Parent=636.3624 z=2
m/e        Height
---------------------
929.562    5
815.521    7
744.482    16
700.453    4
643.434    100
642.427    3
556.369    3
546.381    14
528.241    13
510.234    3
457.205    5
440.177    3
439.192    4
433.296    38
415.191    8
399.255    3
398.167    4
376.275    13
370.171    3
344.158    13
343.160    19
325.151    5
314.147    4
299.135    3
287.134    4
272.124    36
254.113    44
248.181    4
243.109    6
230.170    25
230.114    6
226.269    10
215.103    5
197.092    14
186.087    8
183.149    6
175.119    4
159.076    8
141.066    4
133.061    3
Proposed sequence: (ac)-ATGANATPLGK(tmt)
Estimated confidence: 99%
Modifications: acetylation on the N-terminus and a TMT 6/10/11-plex tag on K11 | Theoretical neutral mass: 1270.7084 Da | Bonds covered: 9 of 10 | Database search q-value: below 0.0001 | Protein's organism: Homo sapiens | Observed mass: 1270.710 Da | Order taken from the database: A1-T2
Ion assignments: 141.066 -> int. TG-H2O, 159.076 -> int. TG, 186.087 -> int. AN, 197.092 -> b2-H2O, 215.103 -> b2, 230.114 -> int. TGA, 230.170 -> tag ion, 243.109 -> int. GAN, 254.113 -> b3-H2O, 272.124 -> b3, 287.134 -> int. NAT, 314.147 -> int. GANA, 325.151 -> b4-H2O, 343.160 -> b4, 344.158 -> int. TGAN, 376.275 -> y1, 399.255 -> y6-H2O 2+, 433.296 -> y2, 439.192 -> b5-H2O, 440.177 -> b5-NH3, 457.205 -> b5, 510.234 -> b6-H2O, 528.241 -> b6, 546.381 -> y3, 643.434 -> y4, 744.482 -> y5, 815.521 -> y6, 929.562 -> y7

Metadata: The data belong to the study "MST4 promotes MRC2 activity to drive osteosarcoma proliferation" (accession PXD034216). Organism(s): Homo sapiens. The enzyme used for digestion was trypsin. The fragmentation method was HCD, and the measurements were made on Orbitrap Fusion.